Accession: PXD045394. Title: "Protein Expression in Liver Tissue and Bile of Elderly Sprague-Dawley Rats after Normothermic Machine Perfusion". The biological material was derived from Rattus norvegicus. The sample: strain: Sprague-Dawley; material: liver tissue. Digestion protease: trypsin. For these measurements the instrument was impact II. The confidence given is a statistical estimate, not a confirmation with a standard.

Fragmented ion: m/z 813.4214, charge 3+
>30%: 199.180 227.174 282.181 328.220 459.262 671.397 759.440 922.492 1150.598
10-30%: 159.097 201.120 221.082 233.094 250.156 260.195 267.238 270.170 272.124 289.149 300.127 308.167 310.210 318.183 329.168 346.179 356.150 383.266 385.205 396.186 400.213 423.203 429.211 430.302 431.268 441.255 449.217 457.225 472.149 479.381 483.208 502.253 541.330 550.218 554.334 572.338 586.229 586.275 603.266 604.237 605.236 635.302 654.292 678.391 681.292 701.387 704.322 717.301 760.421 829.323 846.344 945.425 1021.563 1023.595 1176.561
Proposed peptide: IITMLPSSMNSIEVYSGANGILK
Estimated probability: 90%
Competing matches: none
Modified residues: none
Formula: C107H180N26O34S2
Monoisotopic mass: 2437.2597 Da
Precursor error: -7.1 ppm
Intensity explained: 50%
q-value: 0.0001
Organism: Rattus norvegicus
Observed mass: 2437.242 Da
Stretches of unproven order: P6-I12, S16-N19, G20-I21, L22-K23
Fragment ions:
199.180  a2+
227.174  b2+
233.094  int TM
260.195  y2+
272.124  int PSS
300.127  int GANG
310.210  b3-H2O+
328.220  b3+
346.179  int ITM
385.205  int LPSS
429.211  int MLPS
430.302  y4+
431.268  a4+
441.255  b4-H2O+
459.262  b4+
554.334  b5-H2O+
572.338  b5+
604.237  int PSSMNS
759.440  y8+
922.492  y9+
1021.563  y10+
1150.598  y11+